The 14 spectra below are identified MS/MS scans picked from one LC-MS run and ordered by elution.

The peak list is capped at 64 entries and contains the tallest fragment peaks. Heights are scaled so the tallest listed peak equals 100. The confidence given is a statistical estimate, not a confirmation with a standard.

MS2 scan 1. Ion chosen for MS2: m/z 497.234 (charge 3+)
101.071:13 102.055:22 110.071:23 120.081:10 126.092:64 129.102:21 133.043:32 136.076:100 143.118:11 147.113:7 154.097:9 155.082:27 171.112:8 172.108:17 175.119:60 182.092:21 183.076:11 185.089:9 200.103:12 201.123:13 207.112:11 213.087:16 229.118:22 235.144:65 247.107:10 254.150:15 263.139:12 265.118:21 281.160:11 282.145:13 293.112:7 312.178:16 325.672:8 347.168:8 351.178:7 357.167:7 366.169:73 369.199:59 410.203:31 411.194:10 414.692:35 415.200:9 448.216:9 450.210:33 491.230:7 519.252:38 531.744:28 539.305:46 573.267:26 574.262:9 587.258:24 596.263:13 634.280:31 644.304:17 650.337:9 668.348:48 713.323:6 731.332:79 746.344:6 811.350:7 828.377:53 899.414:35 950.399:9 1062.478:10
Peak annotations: 175.119: y1 +R | 312.178: y2 +H | 369.199: y3 +G | 539.305: y4 +K[+42.0106] | 668.348: y5 +E | 828.377: y6 +C[+57.0215] | 414.692: y6^2 | 899.414: y7 +A | 450.210: y7^2 | 1062.478: y8 +Y | 531.744: y8^2 | 596.263: y9^2 +E | 200.103: b2 +QA | 650.337: y5-H2O | 325.672: y5-H2O^2 | 811.350: y6-NH3 | 587.258: y9-H2O^2 | 182.092: b2-H2O | 183.076: b2-NH3 | 281.160: b3-H2O | 282.145: b3-NH3 | 410.203: b4-H2O | 573.267: b5-H2O | 644.304: b6-H2O | 101.071: a1 | 172.108: a2 | 491.230: precursor-H2O^3 | 171.112: int(AV) | 201.123: int(VE-CO) | 229.118: int(VE) | 265.118: int(EY-CO) | 293.112: int(EY) | 102.055: E immonium | 110.071: H immonium | 126.092: K(ac)-NH3 immonium | 133.043: C(cam) immonium | 136.076: Y immonium | 143.118: K(ac) immonium
Possible sequences: {"QAVEYAC[+57.0215]EK[+42.0106]GHR": "99%"}
Mods: carbamidomethylation on C7 and acetylation on K9; Formula: C62H96N20O21S; Bond coverage: 10 of 11; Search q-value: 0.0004; Order not shown by the fragments: Q1-A2

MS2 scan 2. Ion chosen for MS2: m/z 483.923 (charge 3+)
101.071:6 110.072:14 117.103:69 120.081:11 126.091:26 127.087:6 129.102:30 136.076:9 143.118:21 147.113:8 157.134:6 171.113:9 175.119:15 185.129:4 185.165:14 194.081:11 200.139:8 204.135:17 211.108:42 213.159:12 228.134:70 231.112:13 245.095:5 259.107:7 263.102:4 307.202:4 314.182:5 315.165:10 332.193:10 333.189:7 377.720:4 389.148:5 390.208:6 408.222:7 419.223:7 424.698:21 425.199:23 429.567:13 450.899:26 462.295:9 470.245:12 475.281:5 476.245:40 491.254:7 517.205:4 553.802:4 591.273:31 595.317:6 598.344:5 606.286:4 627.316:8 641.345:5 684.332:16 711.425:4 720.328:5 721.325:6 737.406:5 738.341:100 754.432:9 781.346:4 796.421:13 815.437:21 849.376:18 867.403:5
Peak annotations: 175.119: y1 +R | 333.189: y3 +SA | 390.208: y4 +G | 491.254: y5 +T | 815.437: y8 +PGK[+42.0106] | 408.222: y8^2 | 553.802: y10^2 +YK | 627.316: y11^2 +M[+15.9949] | 450.899: y12^3 +P | 595.317: y11-CH4SO^2 | 126.091: K(ac)-NH3 immonium | 136.076: Y immonium | 143.118: K(ac) immonium
Possible sequences: {"VPM[+15.9949]YKPGK[+42.0106]TGSAR": "90%"}
Mods: oxidation on M3 and acetylation on K8; Formula: C63H104N18O19S; Bond coverage: 8 of 12; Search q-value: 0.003; Order not shown by the fragments: Y4-K5, P6-K8, S11-A12

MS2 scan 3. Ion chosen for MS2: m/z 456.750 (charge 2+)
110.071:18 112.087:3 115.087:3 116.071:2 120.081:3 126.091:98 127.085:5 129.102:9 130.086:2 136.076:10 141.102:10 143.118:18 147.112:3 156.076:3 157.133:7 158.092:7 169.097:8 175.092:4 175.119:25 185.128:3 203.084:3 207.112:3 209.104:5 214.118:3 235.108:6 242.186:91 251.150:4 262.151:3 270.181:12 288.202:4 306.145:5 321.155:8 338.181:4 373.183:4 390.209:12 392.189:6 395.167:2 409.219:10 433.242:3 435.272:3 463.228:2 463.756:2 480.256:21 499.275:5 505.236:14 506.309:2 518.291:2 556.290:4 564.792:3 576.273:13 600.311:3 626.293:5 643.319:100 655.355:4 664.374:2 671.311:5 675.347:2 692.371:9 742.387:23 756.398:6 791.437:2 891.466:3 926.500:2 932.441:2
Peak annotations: 175.119: y1 +R | 338.181: y2 +Y | 409.219: y3 +A | 480.256: y4 +A | 643.319: y5 +Y | 742.387: y6 +V | 270.181: b2 +K[+42.0106]V | 433.242: b3 +Y | 158.092: y1-NH3 | 321.155: y2-NH3 | 392.189: y3-NH3 | 463.228: y4-NH3 | 626.293: y5-NH3 | 143.118: a1 | 242.186: a2 | 207.112: int(YA-CO) | 235.108: int(YA) | 306.145: int(YAA) | 112.087: R-NH3 immonium | 126.091: K(ac)-NH3 immonium | 136.076: Y immonium
Possible sequences: {"K[+42.0106]VYAAYR": "99%"}
Mods: acetylation on K1; Formula: C43H65N11O11; Bond coverage: 6 of 6; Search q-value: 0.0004; Order not shown by the fragments: none
Probably mixed in: ALLHAGEVADQSR (3+, m/z 456.24): 185.128: b2 | 262.151: y2 | 390.209: y3 | 435.272: b4 | 505.236: y4 | 506.309: b5 | 576.273: y5 | 692.371: b7 | 791.437: b8 | 932.441: y9

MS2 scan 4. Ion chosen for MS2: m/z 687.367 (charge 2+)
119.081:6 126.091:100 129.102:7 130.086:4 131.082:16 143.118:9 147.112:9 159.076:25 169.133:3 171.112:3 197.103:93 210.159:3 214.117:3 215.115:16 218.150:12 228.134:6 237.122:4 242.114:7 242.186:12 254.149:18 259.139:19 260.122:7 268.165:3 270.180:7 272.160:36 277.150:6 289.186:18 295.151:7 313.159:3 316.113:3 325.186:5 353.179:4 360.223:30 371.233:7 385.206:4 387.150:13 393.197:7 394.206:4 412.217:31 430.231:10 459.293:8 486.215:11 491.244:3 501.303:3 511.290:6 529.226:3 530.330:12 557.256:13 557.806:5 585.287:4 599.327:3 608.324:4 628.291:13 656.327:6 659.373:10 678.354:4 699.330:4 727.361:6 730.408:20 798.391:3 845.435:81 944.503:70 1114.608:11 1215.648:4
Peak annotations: 147.112: y1 +K | 218.150: y2 +A | 289.186: y3 +A | 360.223: y4 +A | 459.293: y5 +V | 530.330: y6 +A | 659.373: y7 +E | 730.408: y8 +A | 845.435: y9 +D | 944.503: y10 +V | 1114.608: y11 +K[+42.0106] | 557.806: y11^2 | 1215.648: y12 +T | 159.076: b2 +SA | 260.122: b3 +T | 430.231: b4 +K[+42.0106] | 129.102: y1-H2O | 130.086: y1-NH3 | 272.160: y3-NH3 | 599.327: y12-H2O^2 | 242.114: b3-H2O | 412.217: b4-H2O | 511.290: b5-H2O | 131.082: a2 | 678.354: precursor-H2O^2 | 171.112: int(AV) | 214.117: int(AAA) | 242.186: int(K[+42.0106]V-CO) | 270.180: int(K[+42.0106]V) | 316.113: int(DAE) | 385.206: int(K[+42.0106]VD) | 387.150: int(DAEA) | 126.091: K(ac)-NH3 immonium | 143.118: K(ac) immonium
Possible sequences: {"SATK[+42.0106]VDAEAVAAAK": "99%"}
Mods: acetylation on K4; Formula: C58H100N16O22; Bond coverage: 12 of 13; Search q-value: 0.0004; Order not shown by the fragments: S1-A2

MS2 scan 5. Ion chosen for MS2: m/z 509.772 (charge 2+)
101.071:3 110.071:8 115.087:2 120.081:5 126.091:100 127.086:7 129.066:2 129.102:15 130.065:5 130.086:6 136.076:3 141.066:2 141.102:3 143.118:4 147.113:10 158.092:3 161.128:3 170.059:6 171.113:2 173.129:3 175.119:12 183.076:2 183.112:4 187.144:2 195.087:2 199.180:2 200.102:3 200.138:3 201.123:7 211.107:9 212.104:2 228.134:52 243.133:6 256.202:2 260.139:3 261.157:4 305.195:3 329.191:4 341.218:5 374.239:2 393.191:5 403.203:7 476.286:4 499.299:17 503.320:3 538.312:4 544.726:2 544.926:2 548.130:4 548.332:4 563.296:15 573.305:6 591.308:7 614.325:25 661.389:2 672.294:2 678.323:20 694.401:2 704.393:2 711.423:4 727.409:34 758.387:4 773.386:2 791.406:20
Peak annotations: 175.119: y1 +R | 393.191: y3 +AM[+15.9949] | 563.296: y5 +GI | 678.323: y6 +D | 791.406: y7 +L | 228.134: b2 +GK[+42.0106] | 341.218: b3 +L | 158.092: y1-NH3 | 329.191: y3-CH4SO | 499.299: y5-CH4SO | 614.325: y6-CH4SO | 727.409: y7-CH4SO | 211.107: b2-NH3 | 200.138: a2 | 126.091: K(ac)-NH3 immonium | 143.118: K(ac) immonium
Possible sequences: {"GK[+42.0106]LDGIAM[+15.9949]R": "99%"}
Mods: acetylation on K2 and oxidation on M8; Formula: C42H75N13O14S; Bond coverage: 5 of 8; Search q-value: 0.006; Order not shown by the fragments: G1-K2, G5-I6, A7-M8

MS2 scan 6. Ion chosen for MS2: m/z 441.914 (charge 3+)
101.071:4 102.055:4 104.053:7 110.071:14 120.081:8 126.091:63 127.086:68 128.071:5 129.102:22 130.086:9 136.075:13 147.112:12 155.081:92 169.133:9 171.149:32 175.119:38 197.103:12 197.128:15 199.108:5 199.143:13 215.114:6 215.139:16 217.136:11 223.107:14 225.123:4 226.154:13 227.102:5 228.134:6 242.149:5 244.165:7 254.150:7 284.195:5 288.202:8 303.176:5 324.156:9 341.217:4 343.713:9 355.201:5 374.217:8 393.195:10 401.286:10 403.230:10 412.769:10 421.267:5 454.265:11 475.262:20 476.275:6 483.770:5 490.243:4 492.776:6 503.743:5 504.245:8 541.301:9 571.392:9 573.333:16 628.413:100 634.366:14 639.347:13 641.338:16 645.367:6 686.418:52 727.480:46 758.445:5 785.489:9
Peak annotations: 175.119: y1 +R | 303.176: y2 +Q | 374.217: y3 +A | 475.262: y4 +T | 645.367: y5 +K[+42.0106] | 758.445: y6 +I | 492.776: y8^2 +PE | 541.301: y9^2 +P | 483.770: y8-H2O^2 | 225.123: b2-H2O | 102.055: a1 | 215.139: a2 | 101.071: Q immonium | 126.091: K(ac)-NH3 immonium
Possible sequences: {"ELPPEIK[+42.0106]TAQR": "90%"}
Mods: acetylation on K7; Formula: C58H98N16O19; Bond coverage: 8 of 10; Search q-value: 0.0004; Order not shown by the fragments: E1-L2, P4-E5

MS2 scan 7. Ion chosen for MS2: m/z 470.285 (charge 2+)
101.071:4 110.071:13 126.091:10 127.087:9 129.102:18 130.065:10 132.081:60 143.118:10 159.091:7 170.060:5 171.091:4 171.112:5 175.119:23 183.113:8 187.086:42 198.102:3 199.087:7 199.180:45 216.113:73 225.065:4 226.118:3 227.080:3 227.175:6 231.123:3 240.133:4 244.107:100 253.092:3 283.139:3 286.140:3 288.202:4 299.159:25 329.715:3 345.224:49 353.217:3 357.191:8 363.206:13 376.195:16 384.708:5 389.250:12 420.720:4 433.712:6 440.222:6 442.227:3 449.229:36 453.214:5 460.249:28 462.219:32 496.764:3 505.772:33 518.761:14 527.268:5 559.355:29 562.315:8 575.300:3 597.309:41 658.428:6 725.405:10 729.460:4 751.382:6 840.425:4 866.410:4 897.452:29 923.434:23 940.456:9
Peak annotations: 175.119: y1 +R | 288.202: y2 +L | 389.250: y3 +T | 559.355: y4 +K[+42.0106] | 658.428: y5 +V | 329.715: y5^2 | 729.460: y6 +A | 363.206: b4-H2O | 183.113: a2 | 101.071: Q immonium | 126.091: K(ac)-NH3 immonium | 143.118: K(ac) immonium
Possible sequences: {"[-17.0265]-QVAVK[+42.0106]TLR": "90%"}
Mods: cyclisation to pyroglutamate on the N-terminus and acetylation on K5; Formula: C42H74N12O12; Bond coverage: 6 of 7; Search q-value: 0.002; Order not shown by the fragments: Q1-V2

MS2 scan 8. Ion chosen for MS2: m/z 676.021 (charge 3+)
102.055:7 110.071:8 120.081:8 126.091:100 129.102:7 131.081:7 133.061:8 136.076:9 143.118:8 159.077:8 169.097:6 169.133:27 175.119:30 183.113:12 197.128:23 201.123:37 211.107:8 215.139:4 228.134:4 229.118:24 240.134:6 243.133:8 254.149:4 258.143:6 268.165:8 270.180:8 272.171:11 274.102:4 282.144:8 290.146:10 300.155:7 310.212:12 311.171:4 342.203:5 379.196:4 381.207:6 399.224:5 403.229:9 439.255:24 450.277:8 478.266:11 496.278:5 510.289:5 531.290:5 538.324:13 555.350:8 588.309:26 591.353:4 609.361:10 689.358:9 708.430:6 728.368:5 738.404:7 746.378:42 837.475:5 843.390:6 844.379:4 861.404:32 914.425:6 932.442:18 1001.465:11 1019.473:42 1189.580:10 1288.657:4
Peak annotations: 175.119: y1 +R | 290.146: y2 +D | 403.229: y3 +I | 531.290: y4 +Q | 588.309: y5 +G | 689.358: y6 +T | 746.378: y7 +G | 861.404: y8 +D | 932.442: y9 +A | 1019.473: y10 +S | 1189.580: y11 +K[+42.0106] | 1288.657: y12 +V | 229.118: b2 +EV | 300.155: b3 +A | 496.278: b5 +PV | 609.361: b6 +I | 738.404: b7 +E | 837.475: b8 +V | 728.368: y7-H2O | 843.390: y8-H2O | 844.379: y8-NH3 | 914.425: y9-H2O | 1001.465: y10-H2O | 211.107: b2-H2O | 282.144: b3-H2O | 379.196: b4-H2O | 478.266: b5-H2O | 591.353: b6-H2O | 102.055: a1 | 201.123: a2 | 131.081: int(SA-CO) | 159.077: int(SA) | 169.097: int(AP) | 169.133: int(PV-CO) | 197.128: int(PV) | 215.139: int(IE-CO) | 240.134: int(K[+42.0106]S-H2O) | 243.133: int(IE) | 258.143: int(K[+42.0106]S) | 268.165: int(VAP) | 270.180: int(VK[+42.0106]) | 274.102: int(SAD) | 310.212: int(PVI) | 342.203: int(VIE) | 399.224: int(EVK[+42.0106]) | 439.255: int(PVIE) | 538.324: int(PVIEV) | 708.430: int(PVIEVK[+42.0106]) | 126.091: K(ac)-NH3 immonium | 143.118: K(ac) immonium
Possible sequences: {"EVAPVIEVK[+42.0106]SADGTGQIDR": "99%"}
Mods: acetylation on K9; Formula: C86H144N24O32; Bond coverage: 16 of 18; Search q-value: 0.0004; Order not shown by the fragments: E1-V2, P4-V5

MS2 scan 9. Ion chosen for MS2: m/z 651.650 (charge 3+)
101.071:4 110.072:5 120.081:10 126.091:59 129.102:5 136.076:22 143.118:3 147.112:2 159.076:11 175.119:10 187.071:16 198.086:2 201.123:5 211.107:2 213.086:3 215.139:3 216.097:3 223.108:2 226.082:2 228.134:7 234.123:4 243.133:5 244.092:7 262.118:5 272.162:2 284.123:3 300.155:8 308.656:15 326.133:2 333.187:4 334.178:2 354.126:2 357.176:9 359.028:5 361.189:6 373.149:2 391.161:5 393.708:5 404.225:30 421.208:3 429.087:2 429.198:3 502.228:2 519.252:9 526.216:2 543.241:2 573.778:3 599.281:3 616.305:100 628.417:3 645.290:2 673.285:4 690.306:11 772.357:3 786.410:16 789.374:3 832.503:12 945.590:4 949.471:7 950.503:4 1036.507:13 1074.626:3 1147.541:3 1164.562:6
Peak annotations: 175.119: y1 +R | 333.187: y3 +AS | 404.225: y4 +A | 519.252: y5 +D | 616.305: y6 +P | 308.656: y6^2 | 786.410: y7 +K[+42.0106] | 393.708: y7^2 | 949.471: y8 +Y | 1036.507: y9 +S | 1164.562: y10 +Q | 187.071: b2 +DA | 300.155: b3 +L | 429.198: b4 +E | 543.241: b5 +N | 690.306: b6 +F | 789.374: b7 +V | 502.228: y5-NH3 | 599.281: y6-NH3 | 1147.541: y10-NH3 | 573.778: y10-H2O^2 | 526.216: b5-NH3 | 673.285: b6-NH3 | 772.357: b7-NH3 | 159.076: a2 | 272.162: a3 | 198.086: int(QS-H2O) | 213.086: int(PD) | 215.139: int(LE-CO) | 216.097: int(QS) | 226.082: int(EN-H2O) | 228.134: int(VQ) | 234.123: int(NF-CO) | 243.133: int(LE) | 244.092: int(EN) | 262.118: int(NF) | 284.123: int(PDA) | 334.178: int(YK[+42.0106]) | 357.176: int(LEN) | 361.189: int(NFV) | 373.149: int(ENF-H2O) | 391.161: int(ENF) | 421.208: int(SYK[+42.0106]) | 101.071: Q immonium | 120.081: F immonium | 126.091: K(ac)-NH3 immonium | 136.076: Y immonium | 143.118: K(ac) immonium
Possible sequences: {"DALENFVQSYK[+42.0106]PDAASR": "99%"}
Mods: acetylation on K11; Formula: C85H129N23O30; Bond coverage: 14 of 16; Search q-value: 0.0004; Order not shown by the fragments: D1-A2, A15-S16

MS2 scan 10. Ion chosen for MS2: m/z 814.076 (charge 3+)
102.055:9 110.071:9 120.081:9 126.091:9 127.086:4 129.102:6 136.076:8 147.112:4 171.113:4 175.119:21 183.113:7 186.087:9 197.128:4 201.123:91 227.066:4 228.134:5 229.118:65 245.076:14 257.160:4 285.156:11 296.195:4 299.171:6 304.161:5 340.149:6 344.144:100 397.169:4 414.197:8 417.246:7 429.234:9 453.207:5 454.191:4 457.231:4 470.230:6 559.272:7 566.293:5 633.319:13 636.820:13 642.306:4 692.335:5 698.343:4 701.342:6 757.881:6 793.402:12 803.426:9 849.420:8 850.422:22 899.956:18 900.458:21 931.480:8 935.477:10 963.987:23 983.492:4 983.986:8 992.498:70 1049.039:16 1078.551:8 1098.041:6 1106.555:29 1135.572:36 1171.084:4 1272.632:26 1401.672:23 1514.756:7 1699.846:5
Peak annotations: 175.119: y1 +R | 304.161: y2 +E | 417.246: y3 +I | 633.319: y5 +SE | 803.426: y6 +K[+42.0106] | 931.480: y7 +Q | 1078.551: y8 +F | 1135.572: y9 +G | 1272.632: y10 +H | 636.820: y10^2 | 1401.672: y11 +E | 701.342: y11^2 | 1514.756: y12 +I | 757.881: y12^2 | 793.402: y13^2 +A | 1699.846: y14 +N | 850.422: y14^2 | 899.956: y15^2 +V | 935.477: y16^2 +A | 963.987: y17^2 +G | 992.498: y18^2 +G | 1049.039: y19^2 +L | 1106.555: y20^2 +D | 229.118: b2 +VE | 344.144: b3 +D | 457.231: b4 +L | 642.306: b7 +GGA | 692.335: y11-H2O^2 | 983.492: y18-H2O^2 | 983.986: y18-NH3^2 | 1098.041: y20-NH3^2 | 201.123: a2 | 429.234: a4 | 171.113: int(LG) | 186.087: int(NA) | 227.066: int(ED-H2O) | 228.134: int(LGG) | 245.076: int(ED) | 285.156: int(AVN) | 299.171: int(QK[+42.0106]) | 102.055: E immonium | 110.071: H immonium | 120.081: F immonium | 126.091: K(ac)-NH3 immonium | 900.458: y15^2 isotope
Possible sequences: {"VEDLGGAVNAIEHGFQK[+42.0106]SEIER": "99%"}
Mods: acetylation on K17; Formula: C105H166N30O37; Bond coverage: 19 of 21; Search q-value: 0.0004; Order not shown by the fragments: V1-E2, S18-E19

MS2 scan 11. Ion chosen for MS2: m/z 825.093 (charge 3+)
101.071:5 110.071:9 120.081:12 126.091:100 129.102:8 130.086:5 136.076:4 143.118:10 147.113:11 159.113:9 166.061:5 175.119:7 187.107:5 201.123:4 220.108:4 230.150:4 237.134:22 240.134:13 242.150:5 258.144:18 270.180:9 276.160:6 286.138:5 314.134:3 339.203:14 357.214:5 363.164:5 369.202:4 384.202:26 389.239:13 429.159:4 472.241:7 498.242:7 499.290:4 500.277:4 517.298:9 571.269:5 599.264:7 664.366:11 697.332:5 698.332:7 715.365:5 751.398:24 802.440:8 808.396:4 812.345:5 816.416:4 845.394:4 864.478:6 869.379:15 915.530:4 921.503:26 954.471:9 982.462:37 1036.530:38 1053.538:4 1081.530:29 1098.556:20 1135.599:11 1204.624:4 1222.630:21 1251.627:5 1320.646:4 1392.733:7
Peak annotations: 147.113: y1 +K | 389.239: y3 +LE | 517.298: y4 +Q | 664.366: y5 +F | 751.398: y6 +S | 864.478: y7 +L | 921.503: y8 +G | 1036.530: y9 +D | 1135.599: y10 +V | 1222.630: y11 +S | 1392.733: y12 +K[+42.0106] | 237.134: b2 +VH | 384.202: b3 +F | 697.332: b6 +PTD | 869.379: b8 +DG | 982.462: b9 +L | 1081.530: b10 +V | 1251.627: b11 +K[+42.0106] | 129.102: y1-H2O | 130.086: y1-NH3 | 258.144: y2-H2O | 499.290: y4-H2O | 1204.624: y11-H2O | 1320.646: b12-H2O | 954.471: a9 | 1053.538: a10 | 159.113: int(SV-CO) | 187.107: int(SV) | 201.123: int(LS) | 242.150: int(QL) | 270.180: int(VK[+42.0106]) | 286.138: int(DGL) | 314.134: int(PTD) | 339.203: int(VK[+42.0106]S-H2O) | 357.214: int(VK[+42.0106]S) | 363.164: int(SFQ) | 429.159: int(PTDD) | 472.241: int(K[+42.0106]SVD) | 599.264: int(PTDDGL) | 101.071: Q immonium | 110.071: H immonium | 120.081: F immonium | 126.091: K(ac)-NH3 immonium | 143.118: K(ac) immonium
Possible sequences: {"VHFPTDDGLVK[+42.0106]SVDGLSFQLEK": "99%"}
Mods: acetylation on K11; Formula: C112H173N27O36; Bond coverage: 16 of 21; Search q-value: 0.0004; Order not shown by the fragments: V1-H2, P4-D6, D7-G8, L20-E21

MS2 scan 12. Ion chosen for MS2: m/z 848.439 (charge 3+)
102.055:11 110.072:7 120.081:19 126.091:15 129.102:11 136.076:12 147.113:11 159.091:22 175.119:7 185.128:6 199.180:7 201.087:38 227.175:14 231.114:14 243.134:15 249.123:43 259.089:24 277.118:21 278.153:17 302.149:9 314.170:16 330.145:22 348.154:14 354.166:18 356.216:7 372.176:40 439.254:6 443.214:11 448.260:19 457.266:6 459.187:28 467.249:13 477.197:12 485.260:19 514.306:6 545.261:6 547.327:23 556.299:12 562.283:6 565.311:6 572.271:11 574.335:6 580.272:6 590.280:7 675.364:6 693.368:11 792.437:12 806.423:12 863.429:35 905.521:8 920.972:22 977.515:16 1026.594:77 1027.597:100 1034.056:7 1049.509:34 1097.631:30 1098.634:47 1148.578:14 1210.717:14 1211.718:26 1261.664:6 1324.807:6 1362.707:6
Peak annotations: 147.113: y1 +K | 278.153: y2 +M | 448.260: y4 +GL | 547.327: y5 +V | 863.429: y9 | 1049.509: y10 +W | 1148.578: y11 +V | 1261.664: y12 +L | 1362.707: y13 +T | 920.972: y18^2 | 977.515: y19^2 +L | 1034.056: y20^2 +L | 277.118: b2 +EF | 348.154: b3 +A | 477.197: b4 +E | 590.280: b5 +L | 129.102: y1-H2O | 330.145: b3-H2O | 459.187: b4-H2O | 572.271: b5-H2O | 485.260: b9-H2O^2 | 102.055: a1 | 249.123: a2 | 562.283: a5 | 199.180: int(LL-CO) | 201.087: int(AE) | 227.175: int(LL) | 243.134: int(EL) | 314.170: int(AEL) | 356.216: int(ELL) | 110.072: H immonium | 120.081: F immonium | 126.091: K(ac)-NH3 immonium | 159.091: W immonium
Possible sequences: {"EFAELLGK[+42.0106]GGHTLVWGGSDVGLMK": "99%"}
Mods: acetylation on K8; Formula: C115H179N29O34S; Bond coverage: 14 of 23; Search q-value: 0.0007; Order not shown by the fragments: E1-F2, G7-H11, G16-D19, G21-L22

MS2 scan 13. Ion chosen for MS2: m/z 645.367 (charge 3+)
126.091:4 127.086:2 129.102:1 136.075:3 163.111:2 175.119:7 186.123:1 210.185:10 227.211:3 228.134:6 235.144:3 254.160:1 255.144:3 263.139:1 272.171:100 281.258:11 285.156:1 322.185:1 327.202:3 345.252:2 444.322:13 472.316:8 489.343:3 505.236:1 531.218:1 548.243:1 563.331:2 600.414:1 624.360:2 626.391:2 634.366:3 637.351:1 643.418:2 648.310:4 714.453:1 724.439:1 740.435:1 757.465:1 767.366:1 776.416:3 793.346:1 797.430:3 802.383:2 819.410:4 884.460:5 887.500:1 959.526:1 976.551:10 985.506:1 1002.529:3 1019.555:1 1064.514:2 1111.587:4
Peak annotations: 175.119: y1 +R | 322.185: y2 +F | 563.331: y4 +QI | 634.366: y5 +A | 797.430: y6 +Y | 884.460: y7 +S | 1111.587: y9 +GK[+42.0106] | 228.134: b2 +LN | 327.202: b3 +V | 724.439: b7 | 126.091: K(ac)-NH3 immonium | 136.075: Y immonium
Possible sequences: {"LNVLANVVGK[+42.0106]SYAQIFR": "90%"}
Mods: acetylation on K10; Formula: C89H144N24O24; Bond coverage: 10 of 16; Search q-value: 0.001; Order not shown by the fragments: L1-N2, L4-V7, G9-K10, Q14-I15

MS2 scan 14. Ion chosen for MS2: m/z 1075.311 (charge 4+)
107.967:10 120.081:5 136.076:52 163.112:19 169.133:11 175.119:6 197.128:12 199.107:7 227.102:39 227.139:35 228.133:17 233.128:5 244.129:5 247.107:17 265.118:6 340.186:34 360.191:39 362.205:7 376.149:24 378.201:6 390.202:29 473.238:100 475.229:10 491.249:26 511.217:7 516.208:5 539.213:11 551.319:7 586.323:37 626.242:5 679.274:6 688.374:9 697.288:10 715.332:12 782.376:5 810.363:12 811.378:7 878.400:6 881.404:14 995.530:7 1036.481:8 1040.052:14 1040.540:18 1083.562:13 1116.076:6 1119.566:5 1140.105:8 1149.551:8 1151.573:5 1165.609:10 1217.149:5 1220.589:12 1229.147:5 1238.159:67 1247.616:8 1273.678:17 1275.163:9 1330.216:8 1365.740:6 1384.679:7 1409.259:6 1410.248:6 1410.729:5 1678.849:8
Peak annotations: 551.319: y5 | 688.374: y6 +H | 995.530: y8 +K[+42.0106]H | 1247.616: y10 +HD | 1384.679: y11 +H | 1040.052: y17^2 | 1083.562: y18^2 +S | 1140.105: y19^2 +I | 1238.159: y21^2 +PV | 1273.678: y22^2 +A | 1330.216: y23^2 +L | 1365.740: y24^2 +A | 1409.259: y25^2 +S | 227.139: b2 +[+42.0106]-AL | 390.202: b3 +Y | 491.249: b4 +T | 1229.147: y21-H2O^2 | 473.238: b4-H2O | 586.323: b5-H2O | 362.205: a3 | 169.133: int(PV-CO) | 197.128: int(PV) | 199.107: int(PE-CO) | 227.102: int(PE) | 247.107: int(YT-H2O) | 265.118: int(YT) | 340.186: int(LPE) | 360.191: int(LYT-H2O) | 376.149: int(PYD) | 378.201: int(LYT) | 539.213: int(PYDY) | 626.242: int(PYDYS) | 715.332: int(PELPYD) | 136.076: Y immonium
Possible sequences: {"[+42.0106]-ALYTLPELPYDYSALAPVISPEIIELHHDK[+42.0106]HHAAYVK": "90%"}
Mods: acetylation on the N-terminus and acetylation on K30; Formula: C202H301N47O57; Bond coverage: 16 of 36; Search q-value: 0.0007; Order not shown by the fragments: A1-L2, L5-Y12, P17-V18, P21-L26, H28-D29, K30-H31, A33-K37

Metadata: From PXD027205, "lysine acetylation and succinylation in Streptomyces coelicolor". The sample was sourced from Streptomyces coelicolor. Conditions of this sample: strain: M145; material: mycelium cells; medium: TSB with 50 mM glucose; time: log phase, 2 days. Enzymatic digestion was performed using trypsin. The instrument was Q Exactive HF-X, and the fragmentation method was HCD.